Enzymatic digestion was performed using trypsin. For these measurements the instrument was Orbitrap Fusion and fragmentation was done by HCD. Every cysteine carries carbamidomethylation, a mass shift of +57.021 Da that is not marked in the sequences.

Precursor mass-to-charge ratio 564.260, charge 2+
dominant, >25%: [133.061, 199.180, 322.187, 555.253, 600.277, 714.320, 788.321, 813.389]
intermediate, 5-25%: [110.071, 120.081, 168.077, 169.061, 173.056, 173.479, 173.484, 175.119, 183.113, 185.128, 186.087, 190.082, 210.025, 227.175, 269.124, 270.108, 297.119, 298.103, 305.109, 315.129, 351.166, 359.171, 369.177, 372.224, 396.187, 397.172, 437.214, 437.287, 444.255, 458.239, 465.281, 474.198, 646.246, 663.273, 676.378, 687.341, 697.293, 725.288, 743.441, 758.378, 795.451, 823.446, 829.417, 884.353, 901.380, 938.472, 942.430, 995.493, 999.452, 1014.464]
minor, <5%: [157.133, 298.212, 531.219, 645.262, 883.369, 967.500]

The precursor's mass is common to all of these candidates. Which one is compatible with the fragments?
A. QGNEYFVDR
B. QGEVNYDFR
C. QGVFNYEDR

B
Looking at matched b and y ions, we get 4 for A, 10 for B and 4 for C.

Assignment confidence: 0.99
Peak identities: [(120.081, "imm(F)"), (168.077, "b(2)-H2O"), (169.061, "b(2)-NH3"), (175.119, "y(1)"), (186.087, "b(2)"), (297.119, "b(3)-H2O"), (298.103, "b(3)-NH3"), (315.129, "b(3)"), (322.187, "y(2)"), (396.187, "b(4)-H2O"), (397.172, "b(4)-NH3"), (437.214, "y(3)"), (555.253, "p-H2O++"), (600.277, "y(4)"), (697.293, "y(5)-NH3"), (714.320, "y(5)"), (788.321, "b(7)-H2O"), (813.389, "y(6)"), (942.430, "y(7)"), (999.452, "y(8)")]